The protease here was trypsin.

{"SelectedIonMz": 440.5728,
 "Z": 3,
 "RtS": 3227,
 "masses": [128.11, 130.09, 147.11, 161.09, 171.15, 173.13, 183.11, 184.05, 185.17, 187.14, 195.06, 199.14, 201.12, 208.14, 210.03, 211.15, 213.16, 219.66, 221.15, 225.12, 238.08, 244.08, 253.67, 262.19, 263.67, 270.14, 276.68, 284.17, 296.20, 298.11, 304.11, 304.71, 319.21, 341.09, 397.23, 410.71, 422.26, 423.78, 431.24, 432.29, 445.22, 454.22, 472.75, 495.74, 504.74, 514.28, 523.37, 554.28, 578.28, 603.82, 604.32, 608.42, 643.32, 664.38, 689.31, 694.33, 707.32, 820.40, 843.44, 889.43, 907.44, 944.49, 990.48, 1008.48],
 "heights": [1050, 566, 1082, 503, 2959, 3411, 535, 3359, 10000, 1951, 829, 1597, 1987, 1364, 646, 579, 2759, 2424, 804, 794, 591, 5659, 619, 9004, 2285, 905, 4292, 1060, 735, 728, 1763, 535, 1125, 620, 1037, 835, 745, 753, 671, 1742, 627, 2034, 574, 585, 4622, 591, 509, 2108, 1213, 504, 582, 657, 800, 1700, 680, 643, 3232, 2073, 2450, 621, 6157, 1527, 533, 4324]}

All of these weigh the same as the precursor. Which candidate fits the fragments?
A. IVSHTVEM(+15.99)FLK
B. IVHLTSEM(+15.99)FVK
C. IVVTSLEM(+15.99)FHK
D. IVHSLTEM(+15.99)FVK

IVVTSLEM(+15.99)FHK, candidate C. b and y ions with a match: 4 for A, 4 for B, 14 for C and 4 for D.

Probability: 0.99
Labelled peaks: 185.17 a2; 907.44 y7; 504.74 y8++; 1008.48 y8; 173.13 int(VT-CO); 707.32 y5; 171.15 int(VV-CO); 213.16 b2; 843.44 y7-CH4SO; 554.28 y9++; 820.40 y6; 454.22 y7++; 201.12 int(VT); 199.14 int(VV); 944.49 y8-CH4SO; 578.28 y4; 147.11 y1; 284.17 y2; 410.71 y6++; 643.32 y5-CH4SO; 689.31 y5-H2O; 431.24 y3; 445.22 y7-H2O++; 889.43 y7-H2O; 514.28 y4-CH4SO; 495.74 y8-H2O++; 604.32 y10++ M+1; 472.75 y8-CH4SO++; 130.09 y1-NH3; 183.11 int(VT-H2O); 990.48 y8-H2O; 603.82 y10++